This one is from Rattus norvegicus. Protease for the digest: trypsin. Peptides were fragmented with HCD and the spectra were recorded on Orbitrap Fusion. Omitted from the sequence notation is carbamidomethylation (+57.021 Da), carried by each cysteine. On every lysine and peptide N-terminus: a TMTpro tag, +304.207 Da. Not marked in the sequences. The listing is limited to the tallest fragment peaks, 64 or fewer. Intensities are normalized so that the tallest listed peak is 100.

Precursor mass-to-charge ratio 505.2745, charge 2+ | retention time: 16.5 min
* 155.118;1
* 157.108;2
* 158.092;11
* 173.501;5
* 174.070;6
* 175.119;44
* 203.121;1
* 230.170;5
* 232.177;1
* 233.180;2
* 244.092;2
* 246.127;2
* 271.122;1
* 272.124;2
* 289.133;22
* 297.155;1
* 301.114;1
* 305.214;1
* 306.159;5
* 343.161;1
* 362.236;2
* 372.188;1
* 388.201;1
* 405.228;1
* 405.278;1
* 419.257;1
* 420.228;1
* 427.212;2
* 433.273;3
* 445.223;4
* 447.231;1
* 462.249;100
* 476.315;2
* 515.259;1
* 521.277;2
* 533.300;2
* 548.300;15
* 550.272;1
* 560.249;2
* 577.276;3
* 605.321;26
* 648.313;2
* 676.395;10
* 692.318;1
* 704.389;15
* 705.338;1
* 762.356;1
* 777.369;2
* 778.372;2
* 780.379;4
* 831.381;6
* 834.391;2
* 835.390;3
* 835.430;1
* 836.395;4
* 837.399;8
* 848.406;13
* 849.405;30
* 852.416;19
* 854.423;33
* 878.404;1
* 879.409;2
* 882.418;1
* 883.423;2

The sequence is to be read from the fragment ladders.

Precursor at m/z 505.2745 and 2+, hence neutral mass 1008.534 Da.

y ions: C-terminus first, starting mass water plus a proton (19.018):
y1 175.119: +156.101 = R
y2 306.159: +131.040 = M
y3 405.228: +99.069 = V
y4 462.249: +57.021 = G
y5 577.276: +115.027 = D
y6 648.313: +71.037 = A
Delta mass, final y ion to intact peptide (MH+): 361.23 = G with the terminal +304.21

b series from the N-terminal end, starting value H+ (1.007):
b1 362.236: +361.229 = G with the terminal +304.21
b2 433.273: +71.037 = A
b3 548.300: +115.027 = D
b4 605.321: +57.021 = G
b5 704.389: +99.068 = V
b6 835.430: +131.041 = M
Beyond the last b ion, up to the whole peptide (MH+, less water): 156.10 = R

GADGVMR is the matched peptide, and its calculated mass is 1008.535 Da.

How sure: very high
Fragment matches: 157.108 (y1-H2O); 158.092 (y1-NH3); 175.119 (y1); 244.092 (int. ADG); 272.124 (int. DGV); 289.133 (y2-NH3); 305.214 (tag ion); 306.159 (y2); 343.161 (int. ADGV); 362.236 (b1); 388.201 (y3-NH3); 405.228 (y3); 405.278 (a2); 433.273 (b2); 445.223 (y4-NH3); 462.249 (y4); 548.300 (b3); 560.249 (y5-NH3); 577.276 (y5); 605.321 (b4); 648.313 (y6); 676.395 (a5); 704.389 (b5); 835.430 (b6)